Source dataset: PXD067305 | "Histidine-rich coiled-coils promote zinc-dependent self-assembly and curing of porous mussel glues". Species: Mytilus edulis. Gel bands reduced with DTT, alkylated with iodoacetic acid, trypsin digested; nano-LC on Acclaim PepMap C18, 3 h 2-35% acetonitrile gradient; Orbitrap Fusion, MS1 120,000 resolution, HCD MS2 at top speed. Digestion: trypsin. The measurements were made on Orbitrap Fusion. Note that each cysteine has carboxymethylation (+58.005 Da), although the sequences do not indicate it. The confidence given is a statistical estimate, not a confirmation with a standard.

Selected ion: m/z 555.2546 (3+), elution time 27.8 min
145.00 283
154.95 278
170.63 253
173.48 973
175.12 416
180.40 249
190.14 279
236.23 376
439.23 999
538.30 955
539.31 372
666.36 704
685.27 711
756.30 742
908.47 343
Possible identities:
1. IHSDCAANQQVTYR (90%)
Mods: only the fixed ones
Precursor mass error: -0.0 ppm
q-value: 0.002
Source protein: Desmoglein-1 (DSG1, Q02413)
Measured neutral mass: 1662.742 Da
Residues whose order the peaks leave open: I1-A6, N8-Q9, T12-Y13
Identified fragments: {"y3": 439.23, "y4": 538.30, "b7": 756.30, "b6": 685.27, "y5": 666.36, "y1": 175.12, "y7": 908.47}